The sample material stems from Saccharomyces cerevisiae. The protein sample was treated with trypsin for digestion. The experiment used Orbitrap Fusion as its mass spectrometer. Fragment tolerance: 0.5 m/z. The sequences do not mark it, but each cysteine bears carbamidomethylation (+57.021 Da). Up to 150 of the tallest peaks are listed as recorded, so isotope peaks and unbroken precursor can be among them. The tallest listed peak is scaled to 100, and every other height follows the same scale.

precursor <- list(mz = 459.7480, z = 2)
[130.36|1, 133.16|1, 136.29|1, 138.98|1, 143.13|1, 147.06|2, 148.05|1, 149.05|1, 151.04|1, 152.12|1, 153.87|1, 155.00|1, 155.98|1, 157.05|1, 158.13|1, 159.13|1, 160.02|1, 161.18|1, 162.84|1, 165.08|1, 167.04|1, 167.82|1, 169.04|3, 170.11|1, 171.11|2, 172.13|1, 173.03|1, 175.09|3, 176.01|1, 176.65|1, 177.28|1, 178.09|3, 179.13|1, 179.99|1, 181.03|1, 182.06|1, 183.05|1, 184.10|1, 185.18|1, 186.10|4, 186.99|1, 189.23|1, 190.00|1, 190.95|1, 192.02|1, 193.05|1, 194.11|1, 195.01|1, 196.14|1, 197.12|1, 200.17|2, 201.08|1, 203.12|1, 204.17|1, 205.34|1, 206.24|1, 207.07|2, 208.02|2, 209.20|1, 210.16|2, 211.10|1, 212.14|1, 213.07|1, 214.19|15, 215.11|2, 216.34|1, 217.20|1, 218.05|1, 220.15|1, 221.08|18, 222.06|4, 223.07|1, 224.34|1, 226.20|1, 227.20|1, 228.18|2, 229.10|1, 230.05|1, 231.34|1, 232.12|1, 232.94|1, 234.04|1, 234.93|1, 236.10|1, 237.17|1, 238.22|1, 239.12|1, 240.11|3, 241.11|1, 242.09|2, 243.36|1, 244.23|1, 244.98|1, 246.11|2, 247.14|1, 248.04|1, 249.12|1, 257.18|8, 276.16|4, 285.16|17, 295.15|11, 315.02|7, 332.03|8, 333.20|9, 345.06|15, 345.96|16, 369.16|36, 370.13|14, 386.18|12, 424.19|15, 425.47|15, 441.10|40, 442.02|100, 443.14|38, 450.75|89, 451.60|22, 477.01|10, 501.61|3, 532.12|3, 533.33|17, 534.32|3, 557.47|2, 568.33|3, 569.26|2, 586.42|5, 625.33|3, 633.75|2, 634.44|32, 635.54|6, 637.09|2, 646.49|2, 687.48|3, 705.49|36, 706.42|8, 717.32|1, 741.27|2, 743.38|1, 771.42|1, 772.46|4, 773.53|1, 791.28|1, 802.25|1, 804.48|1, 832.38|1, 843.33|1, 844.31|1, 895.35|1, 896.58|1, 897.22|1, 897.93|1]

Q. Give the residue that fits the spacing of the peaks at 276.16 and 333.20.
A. A residue mass of 57.02, that of glycine (G), matches the observed gap of 57.04.

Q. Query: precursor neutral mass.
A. 917.481 Da [(m/z − 1.00728) × 2].

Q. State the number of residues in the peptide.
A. 10 residues.

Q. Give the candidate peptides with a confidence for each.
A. GGVATVTGEK - 99%

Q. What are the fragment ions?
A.
ion	m/z
y2	276.16
y3	333.20
y5	533.33
y6	634.44
y7	705.49
b3	214.19
b4	285.16
b5	386.18
b7	586.42
b9	772.46
y7-H2O	687.48
b7-H2O	568.33
b8-H2O	625.33
a3	186.10
a4	257.18
precursor-H2O^2	450.75
y5 13C	534.32
y6 13C	635.54
y7 13C	706.42
b9 13C	773.53